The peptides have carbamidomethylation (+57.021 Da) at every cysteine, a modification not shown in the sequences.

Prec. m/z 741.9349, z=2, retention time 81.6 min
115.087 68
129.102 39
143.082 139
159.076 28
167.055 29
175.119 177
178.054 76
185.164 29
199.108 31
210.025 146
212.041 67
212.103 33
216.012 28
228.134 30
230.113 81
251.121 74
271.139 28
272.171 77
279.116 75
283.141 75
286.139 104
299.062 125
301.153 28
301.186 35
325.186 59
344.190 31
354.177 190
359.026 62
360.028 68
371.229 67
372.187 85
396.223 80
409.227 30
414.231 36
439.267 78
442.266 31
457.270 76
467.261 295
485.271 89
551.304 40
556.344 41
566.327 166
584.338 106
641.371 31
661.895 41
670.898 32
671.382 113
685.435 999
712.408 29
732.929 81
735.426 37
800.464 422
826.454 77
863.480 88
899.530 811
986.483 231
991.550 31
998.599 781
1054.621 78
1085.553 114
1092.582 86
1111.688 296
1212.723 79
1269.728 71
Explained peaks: 115.087 a2+ | 143.082 b2+ | 159.076 internal GT | 175.119 y1+ | 212.103 internal AGT-H2O | 230.113 internal AGT | 271.139 b4+ | 301.153 internal AAGT | 301.186 internal TAK | 344.190 a5+ | 354.177 b5-H2O+ | 371.229 internal GTLV | 372.187 b5+ | 467.261 b6-H2O+ | 485.271 b6+ | 556.344 y10++ | 566.327 b7-H2O+ | 584.338 b7+ | 661.895 y13-H2O++ | 670.898 y13++ | 685.435 y6+ | 732.929 precursor-H2O++ | 800.464 y7+ | 899.530 y8+ | 998.599 y9+ | 1111.688 y10+ | 1212.723 y11+
Suggested sequence: AAAGTLVVDPLTAKR, probability 0.99
PTMs: none | Error: -0.9 ppm | Cleavages seen: 8 of 14 | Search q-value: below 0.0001 | Taxon: Pseudomonas aeruginosa

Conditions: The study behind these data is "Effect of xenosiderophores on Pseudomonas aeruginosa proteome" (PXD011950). Sample organism: Pseudomonas aeruginosa PAO1. Sample details: strain: PAO1; material: cell lysate; medium: iron-starvation medium. Digestion was done with trypsin. Acquisition instrument: Q Exactive.